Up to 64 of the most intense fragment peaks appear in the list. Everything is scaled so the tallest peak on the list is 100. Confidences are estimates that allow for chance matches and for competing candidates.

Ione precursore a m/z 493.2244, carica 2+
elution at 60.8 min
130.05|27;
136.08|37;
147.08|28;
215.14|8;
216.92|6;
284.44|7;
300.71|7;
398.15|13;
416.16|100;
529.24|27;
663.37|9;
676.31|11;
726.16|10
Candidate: DYHIFYQ
Posterior probability: 98%
Formula: C48H60N10O13
Calculated mass: 984.4341 Da
Precursor error: +0.1 ppm
Explained intensity: 84%
Protein: Myosin-7 (Myh7, Q91Z83)
Organism: Mus musculus
Peptide ends: one end was not made by the enzyme
Annotated peaks:
y1-NH3	130.05
immonium Y	136.08
y1	147.08
b3-H2O	398.15
b3	416.16
b4	529.24
b5	676.31

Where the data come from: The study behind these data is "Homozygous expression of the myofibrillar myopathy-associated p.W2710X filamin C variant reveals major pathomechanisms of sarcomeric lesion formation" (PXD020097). Origin (species): Mus musculus. Experimental condition: material: soleus muscle fiber sarcoplasm, laser-microdissected; extract: tryptic digest. Cleaved with trypsin. Note that the instrument was Q Exactive.